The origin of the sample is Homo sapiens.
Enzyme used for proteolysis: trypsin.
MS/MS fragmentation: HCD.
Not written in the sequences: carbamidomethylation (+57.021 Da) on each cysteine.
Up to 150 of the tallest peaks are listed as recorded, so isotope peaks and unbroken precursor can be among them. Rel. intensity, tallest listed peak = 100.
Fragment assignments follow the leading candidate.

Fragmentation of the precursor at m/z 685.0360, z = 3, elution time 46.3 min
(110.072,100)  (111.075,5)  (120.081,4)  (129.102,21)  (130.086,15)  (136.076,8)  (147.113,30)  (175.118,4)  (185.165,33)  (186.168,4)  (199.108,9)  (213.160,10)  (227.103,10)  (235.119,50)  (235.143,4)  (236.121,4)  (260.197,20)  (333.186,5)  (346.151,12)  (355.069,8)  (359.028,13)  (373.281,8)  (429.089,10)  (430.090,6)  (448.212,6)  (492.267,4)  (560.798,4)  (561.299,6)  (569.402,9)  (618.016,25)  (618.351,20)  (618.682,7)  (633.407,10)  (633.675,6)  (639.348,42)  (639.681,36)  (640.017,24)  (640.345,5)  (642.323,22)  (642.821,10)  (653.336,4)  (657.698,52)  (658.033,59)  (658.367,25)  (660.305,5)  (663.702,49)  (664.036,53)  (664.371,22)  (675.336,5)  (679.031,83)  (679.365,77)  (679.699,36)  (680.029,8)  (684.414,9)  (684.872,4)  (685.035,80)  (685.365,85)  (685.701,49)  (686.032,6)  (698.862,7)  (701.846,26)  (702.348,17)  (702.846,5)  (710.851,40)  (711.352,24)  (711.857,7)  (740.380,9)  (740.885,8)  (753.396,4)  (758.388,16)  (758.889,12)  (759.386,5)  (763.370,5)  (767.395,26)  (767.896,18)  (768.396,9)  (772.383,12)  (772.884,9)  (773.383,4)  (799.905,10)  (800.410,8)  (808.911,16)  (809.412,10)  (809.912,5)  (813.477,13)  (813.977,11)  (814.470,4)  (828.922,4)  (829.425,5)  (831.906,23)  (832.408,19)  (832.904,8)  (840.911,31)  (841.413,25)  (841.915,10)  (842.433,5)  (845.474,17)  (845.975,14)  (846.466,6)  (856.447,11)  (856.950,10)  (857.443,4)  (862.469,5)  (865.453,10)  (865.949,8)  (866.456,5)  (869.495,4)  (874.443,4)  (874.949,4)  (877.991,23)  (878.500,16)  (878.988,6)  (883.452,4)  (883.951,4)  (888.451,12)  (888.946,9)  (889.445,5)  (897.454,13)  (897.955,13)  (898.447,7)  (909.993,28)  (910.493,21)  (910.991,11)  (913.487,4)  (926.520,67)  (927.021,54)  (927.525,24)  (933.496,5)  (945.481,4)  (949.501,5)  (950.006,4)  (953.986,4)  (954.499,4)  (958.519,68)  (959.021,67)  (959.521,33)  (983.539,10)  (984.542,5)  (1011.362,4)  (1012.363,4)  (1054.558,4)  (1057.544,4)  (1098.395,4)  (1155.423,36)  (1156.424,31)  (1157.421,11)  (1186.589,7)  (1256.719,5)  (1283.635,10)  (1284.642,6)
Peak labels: H immonium (110.072), parent 3+ M+1 (685.365), parent-H2O 3+ (679.031), parent 3+ (685.035), parent-H2O 3+ M+1 (679.365), y16 2+ (958.519), y16-CH4SO 2+ (926.520), y16 2+ M+1 (959.021), y16-CH4SO 2+ M+1 (927.021), parent-CH4SO 3+ M+1 (664.036), b2 (235.119), parent 3+ M+2 (685.701), parent-CH4SO 3+ (663.702), y16 3+ (639.348), b12 2+ (710.851), y16 3+ M+1 (639.681), parent-H2O 3+ M+2 (679.699), y16 2+ M+2 (959.521), b14 2+ (840.911), y1 (147.113), y15 2+ (909.993), b12-H2O 2+ (701.846), b13 2+ (767.395), b14 2+ M+1 (841.413), y16 3+ M+2 (640.017), y16-CH4SO 2+ M+2 (927.525), b12 2+ M+1 (711.352), b14-H2O 2+ (831.906), y15-CH4SO 2+ (877.991), parent-CH4SO 3+ M+2 (664.371), y1-H2O (129.102), y15 2+ M+1 (910.493), y2 (260.197), b14-H2O 2+ M+1 (832.408), b13 2+ M+1 (767.896), y14 2+ (845.474), b12-H2O 2+ M+1 (702.348), b13-H2O 2+ (758.388), y15-CH4SO 2+ M+1 (878.500), y1-NH3 (130.086), y14 2+ M+1 (845.975), b15 2+ M+1 (897.955), b15 2+ (897.454), y14-CH4SO 2+ (813.477), b13-H2O 2+ M+1 (758.889), b15-H2O 2+ (888.451), b3-H2O (346.151), y15 2+ M+2 (910.991), y14-CH4SO 2+ M+1 (813.977), internal PE (227.103), b14 2+ M+2 (841.915), internal PE-CO (199.108), b15-H2O 2+ M+1 (888.946), b13 2+ M+2 (768.396), y5-CH4SO (569.402), parent-H2O 3+ M+3 (680.029), y3 (373.281), b14-H2O 2+ M+2 (832.904), Y immonium (136.076), b12 2+ M+2 (711.857), parent 3+ M+3 (686.032), internal PEYNR (660.305), y7 (862.469), b15-H2O 2+ M+2 (889.445), H immonium M+1 (111.075), y16 3+ M+3 (640.345), b13-H2O 2+ M+2 (759.386), b12-H2O 2+ M+2 (702.846), y11 (1256.719), b2 M+1 (236.121), b9 2+ (560.798), b11 2+ (653.336), b16 2+ (953.986)
Shortlist:
1. HPEYNRPLLANDLM(+15.99)LIK (0.99)
Molecular formula: C92H149N25O26S | Calculated mass: 2052.0826 Da | Error: +1.7 ppm | Explained intensity: 71% | Bonds covered: 12 of 16 | Organism: Homo sapiens | Neutral mass: 2052.086 Da | Stretches of unproven order: Y4-R6, P7-L9